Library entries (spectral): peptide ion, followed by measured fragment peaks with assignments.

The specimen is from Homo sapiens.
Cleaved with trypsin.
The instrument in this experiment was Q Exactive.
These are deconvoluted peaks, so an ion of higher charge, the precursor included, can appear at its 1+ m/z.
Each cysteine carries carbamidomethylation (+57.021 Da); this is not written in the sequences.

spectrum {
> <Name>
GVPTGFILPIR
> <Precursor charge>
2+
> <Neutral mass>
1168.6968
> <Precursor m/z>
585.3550
110.072,5
120.081,22 [imm F]
129.103,36 [a2+]
130.065,4
136.076,16
147.113,4
155.118,5
157.097,4 [b2+]
159.092,5
171.113,34 [internal-PT-CO]
174.055,4
175.119,14 [y1+]
181.097,5 [internal-PT-H2O]
193.098,8
199.108,25 [internal-PT]
199.180,3
203.122,3
211.144,4 [internal-LP]
221.092,5
238.119,8 [internal-PTG-H2O]
248.161,5
256.130,7 [internal-PTG]
306.146,3 [internal-TGF]
318.182,4 [internal-GFI]
368.231,13 [y3-NH3+]
375.203,12
385.257,24 [y3+]
403.198,9 [internal-PTGF]
488.287,3
498.341,27 [y4+]
507.311,12 [y9++]
516.282,3 [internal-PTGFI]
611.427,35 [y5+]
758.495,19 [y6+]
815.516,100 [y7+]
882.520,4
898.547,4 [y8-H2O+]
916.564,78 [y8+]
926.547,17
1013.617,30 [y9+]
}
Match probability: 0.99

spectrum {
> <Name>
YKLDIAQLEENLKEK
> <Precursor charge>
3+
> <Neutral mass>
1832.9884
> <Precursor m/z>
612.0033
101.071,14 [imm Q]
102.055,9 [imm E]
110.072,7
120.081,13
129.102,100 [y1-H2O+]
130.086,7 [y1-NH3+]
136.076,27 [imm Y]
147.113,11 [y1+]
157.133,6
175.119,5
197.127,5
200.103,7 [internal-AQ]
201.123,11 [internal-LD-CO]
229.118,10 [internal-LD]
240.134,4
242.186,4 [internal-KL]
258.145,7 [y2-H2O+]
270.180,3
276.156,6 [y2+]
292.165,12 [b2+]
300.156,4 [internal-DIA]
342.200,7 [internal-LDI]
404.249,15 [y3+]
517.333,4 [y4+]
520.276,7 [b4+]
591.311,5
616.363,6
631.379,9 [y5+]
633.362,10 [b5+]
704.395,9 [b6+]
742.413,5 [y6-H2O+]
760.417,19 [y6+]
832.453,13 [b7+]
871.445,8 [y7-H2O+]
889.459,23 [y7+]
1002.543,21 [y8+]
1113.583,11 [y9-NH3+]
1130.592,5 [y9+]
1201.629,8 [y10+]
1542.831,6 [y13+]
}
Match probability: 0.99

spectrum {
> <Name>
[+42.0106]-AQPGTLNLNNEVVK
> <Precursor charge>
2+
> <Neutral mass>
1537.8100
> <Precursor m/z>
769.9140
101.072,81 [imm Q]
110.072,13
114.056,54 [b1+]
120.082,20
129.066,7
129.103,30 [y1-H2O+]
130.087,21 [y1-NH3+]
131.082,20
136.076,10
147.113,33 [y1+]
155.082,24 [internal-PG]
175.120,7
201.124,8
212.104,7
214.119,8 [a2+]
219.150,8
228.136,18 [internal-LN]
238.119,21 [internal-PGT-H2O]
242.114,24 [b2+]
246.182,25 [y2+]
256.130,39 [internal-PGT]
304.115,10
341.220,9 [internal-LNL]
349.151,9
351.204,11
358.135,7 [internal-NNE]
466.233,12
483.257,10 [internal-PGTLN]
702.381,28 [y6+]
815.464,25 [y7+]
929.507,49 [y8+]
936.445,28
953.471,14
1042.584,26 [y9+]
1049.524,17
1052.542,12
1200.653,20 [y11+]
1279.703,10 [y12-H2O+]
1280.682,13 [y12-NH3+]
1297.716,100 [y12+]
}
Match probability: 0.99

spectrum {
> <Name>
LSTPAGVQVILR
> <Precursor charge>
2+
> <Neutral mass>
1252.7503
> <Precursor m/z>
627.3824
110.071,4
120.081,7
129.102,10
130.086,2
136.075,6
141.102,12 [internal-PA-CO]
147.112,3
153.102,4
155.117,4
169.097,11 [internal-PA]
171.076,3
171.113,4 [internal-TP-CO]
173.129,4 [a2+]
175.119,13 [y1+]
181.097,3 [internal-TP-H2O]
183.113,10 [b2-H2O+]
199.107,4 [internal-TP]
199.180,3
201.123,6 [b2+]
217.137,3
226.119,6 [internal-PAG]
252.134,11
271.176,2 [y2-NH3+]
284.159,11 [b3-H2O+]
288.202,4 [y2+]
297.191,6
325.186,5 [internal-PAGV]
401.288,5 [y3+]
453.246,3 [internal-PAGVQ]
500.353,8 [y4+]
552.312,3 [internal-PAGVQV]
727.481,8 [y6+]
781.334,3
784.502,63 [y7+]
804.485,2
855.540,42 [y8+]
952.592,100 [y9+]
1035.631,11 [y10-H2O+]
1053.637,10 [y10+]
1140.668,6 [y11+]
}
Match probability: 0.99

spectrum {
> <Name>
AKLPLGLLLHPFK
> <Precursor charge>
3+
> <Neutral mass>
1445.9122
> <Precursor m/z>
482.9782
110.072,19 [imm H]
120.081,6 [imm F]
129.102,100 [y1-H2O+]
130.086,5 [y1-NH3+]
147.113,9 [y1+]
159.092,7
183.149,45 [internal-LP-CO]
197.165,4
200.139,31 [b2+]
211.144,17 [internal-LP]
217.133,9 [internal-PF-CO]
224.176,5
235.119,8 [internal-HP]
245.128,6 [internal-PF]
268.165,13 [internal-PLG]
270.181,20
284.196,7 [internal-LGL]
294.182,11 [y2+]
295.212,13 [b3-H2O+]
313.222,17 [b3+]
353.254,9
364.176,4
364.234,7 [internal-LLH]
381.249,10 [internal-LPLG]
391.234,43 [y3+]
494.334,7 [internal-PLGLL]
506.345,7
510.280,13 [y4-H2O+]
528.292,11 [y4+]
534.340,14
580.380,4 [b6+]
607.417,4 [internal-PLGLLL]
641.375,8 [y5+]
647.423,7
693.464,4 [b7+]
744.477,8
754.461,15 [y6+]
924.565,40 [y8+]
1037.652,21 [y9+]
1134.704,12 [y10+]
}
Match probability: 0.99

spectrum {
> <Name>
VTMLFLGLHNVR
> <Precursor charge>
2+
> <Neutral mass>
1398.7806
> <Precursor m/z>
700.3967
101.071,9
104.053,26 [imm M]
105.066,21
110.072,25 [imm H]
120.081,29 [imm F]
129.102,35
130.086,9
136.076,29
147.112,9
159.092,12
173.128,24 [a2+]
175.119,30 [y1+]
181.061,11
183.112,12 [b2-H2O+]
201.124,20 [b2+]
215.139,10
216.098,34
217.136,11
233.164,8
255.145,5
272.172,30
314.152,25 [b3-H2O+]
332.163,9 [b3+]
346.179,12 [internal-TML]
383.193,5
525.291,10 [y4+]
654.355,100
658.367,26
695.395,42 [y6+]
766.383,36
767.438,31
808.477,43 [y7+]
937.547,18
938.535,13
955.549,50 [y8+]
1052.581,18
1053.562,9
1068.622,13 [y9+]
1183.611,31
1199.665,9 [y10+]
}
Match probability: 0.99